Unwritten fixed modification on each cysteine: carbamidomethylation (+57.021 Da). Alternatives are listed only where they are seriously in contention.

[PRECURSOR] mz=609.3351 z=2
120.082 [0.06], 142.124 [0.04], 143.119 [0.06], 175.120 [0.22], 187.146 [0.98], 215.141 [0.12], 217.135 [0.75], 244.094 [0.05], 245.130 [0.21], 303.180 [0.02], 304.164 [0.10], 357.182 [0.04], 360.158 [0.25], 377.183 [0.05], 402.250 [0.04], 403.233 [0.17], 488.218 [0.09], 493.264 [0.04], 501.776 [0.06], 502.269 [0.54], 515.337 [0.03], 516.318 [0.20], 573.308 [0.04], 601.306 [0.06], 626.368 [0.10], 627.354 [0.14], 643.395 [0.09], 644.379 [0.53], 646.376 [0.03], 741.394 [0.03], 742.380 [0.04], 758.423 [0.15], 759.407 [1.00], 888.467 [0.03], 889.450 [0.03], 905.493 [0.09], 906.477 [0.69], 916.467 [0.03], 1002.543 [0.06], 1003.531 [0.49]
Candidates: {"TLPFDQLVQ[Deamidated]R": "firm, 98%"}
PTMs: deamidation on Q9 | Precursor mass error: +8.6 ppm | Intensity explained: 88% | Bonds covered: 8 of 9 | Protein: tRNA wybutosine-synthesizing protein 5 (TYW5, A2RUC4) | Residues: 79-88 | Protein's organism: Homo sapiens | Observed mass: 1216.656 Da | Residues the ladder does not order: T1-L2
Peak annotations:
m/z 120.082: immonium F
m/z 175.120: y1
m/z 187.146: a2
m/z 215.141: b2
m/z 217.135: PF-CO internal
m/z 244.094: DQ internal
m/z 245.130: PF internal
m/z 304.164: y2
m/z 357.182: DQL internal
m/z 360.158: PFD internal
m/z 403.233: y3
m/z 488.218: PFDQ internal
m/z 493.264: y8-H2O²⁺
m/z 502.269: y8²⁺
m/z 516.318: y4
m/z 601.306: PFDQL internal
m/z 627.354: y5-NH3
m/z 644.379: y5
m/z 741.394: y6-H2O
m/z 742.380: y6-NH3
m/z 759.407: y6
m/z 888.467: y7-H2O
m/z 889.450: y7-NH3
m/z 906.477: y7
m/z 1003.531: y8

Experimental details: Source species: Homo sapiens. Proteins were proteolysed with trypsin. Fragmentation was done with HCD.